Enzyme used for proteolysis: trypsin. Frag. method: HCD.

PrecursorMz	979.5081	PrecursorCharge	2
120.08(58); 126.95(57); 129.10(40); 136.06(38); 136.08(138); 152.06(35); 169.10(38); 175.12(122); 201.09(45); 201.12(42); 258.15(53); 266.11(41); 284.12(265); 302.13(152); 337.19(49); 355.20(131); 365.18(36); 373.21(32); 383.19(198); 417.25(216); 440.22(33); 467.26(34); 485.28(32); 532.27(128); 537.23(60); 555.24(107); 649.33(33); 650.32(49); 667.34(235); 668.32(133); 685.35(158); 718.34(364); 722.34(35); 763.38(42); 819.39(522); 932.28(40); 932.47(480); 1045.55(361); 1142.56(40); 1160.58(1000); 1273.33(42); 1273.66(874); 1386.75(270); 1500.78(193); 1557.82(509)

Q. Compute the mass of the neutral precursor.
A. Result 1957.002 Da; calc: (m/z − 1.00728) × 2.

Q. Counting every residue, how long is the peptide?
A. Residue count: 18.

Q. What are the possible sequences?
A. EATVGNLIDLLTGEDLER - 99%

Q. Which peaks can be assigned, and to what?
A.
y1: 175.12
b2: 201.09
TV internal: 201.12
TVG internal: 258.15
b3-H2O: 284.12
b3: 302.13
b4-H2O: 383.19
y3: 417.25
b5-H2O: 440.22
y4: 532.27
b6-NH3: 555.24
b7-H2O: 667.34
b7-NH3: 668.32
b7: 685.35
y6: 718.34
y7: 819.39
y8: 932.47
y9: 1045.55
y10-H2O: 1142.56
y10: 1160.58
y11: 1273.66
y12: 1386.75
y13: 1500.78
y14: 1557.82

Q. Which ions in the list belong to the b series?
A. b2, b3 and b7.